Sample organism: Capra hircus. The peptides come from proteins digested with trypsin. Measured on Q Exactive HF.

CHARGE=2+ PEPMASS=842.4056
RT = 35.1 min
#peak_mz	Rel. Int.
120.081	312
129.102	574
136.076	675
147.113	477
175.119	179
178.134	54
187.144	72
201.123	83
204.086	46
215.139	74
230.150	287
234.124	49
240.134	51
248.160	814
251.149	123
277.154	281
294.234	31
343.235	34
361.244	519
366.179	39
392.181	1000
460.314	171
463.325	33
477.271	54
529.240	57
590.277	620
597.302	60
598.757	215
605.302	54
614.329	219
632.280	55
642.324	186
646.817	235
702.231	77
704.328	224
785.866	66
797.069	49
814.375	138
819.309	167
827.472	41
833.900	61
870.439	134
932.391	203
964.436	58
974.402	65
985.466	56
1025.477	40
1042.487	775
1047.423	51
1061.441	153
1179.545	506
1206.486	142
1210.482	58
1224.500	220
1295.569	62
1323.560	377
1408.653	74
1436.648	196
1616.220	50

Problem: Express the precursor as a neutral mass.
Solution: Multiplying (m/z − 1.00728) by 2 gives a neutral mass of 1682.797 Da.

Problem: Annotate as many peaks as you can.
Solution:
147.113,y1
248.160,y2
361.244,y3
460.314,y4
870.439,y7
985.466,y8
1042.487,y9
1179.545,y10
590.277,y10(2+)
646.817,y11(2+)
704.328,y12(2+)
785.866,y13(2+)
277.154,b2
392.181,b3
642.324,b5
814.375,b7
974.402,b8
1061.441,b9
1224.500,b10
1323.560,b11
1436.648,b12
129.102,y1-H2O
230.150,y2-H2O
343.235,y3-H2O
1206.486,b10-H2O
614.329,a5
1295.569,a11
1408.653,a12
833.900,parent-NH3(2+)
187.144,internal LT-CO
215.139,internal LT
251.149,internal IH
366.179,internal DIH
477.271,internal YVLT
529.240,internal YDIH
136.076,imm(Y)

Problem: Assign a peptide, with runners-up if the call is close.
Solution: LYDIHGDC(+57.02)SYVLTK
How sure: 0.99

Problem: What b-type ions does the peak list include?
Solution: b2, b3, b5, b7, b8, b9, b10, b11 and b12.

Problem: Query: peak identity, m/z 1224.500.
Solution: m/z 1224.500 = b10; the first 10 residues (LYDIHGDCSY), charge 1+.

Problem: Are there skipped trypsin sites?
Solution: No site was missed.

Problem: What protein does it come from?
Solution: Mucin 5B, oligomeric mucus/gel-forming (A0A8C2PP52), residues 359 to 372 (shared; other genes: 1).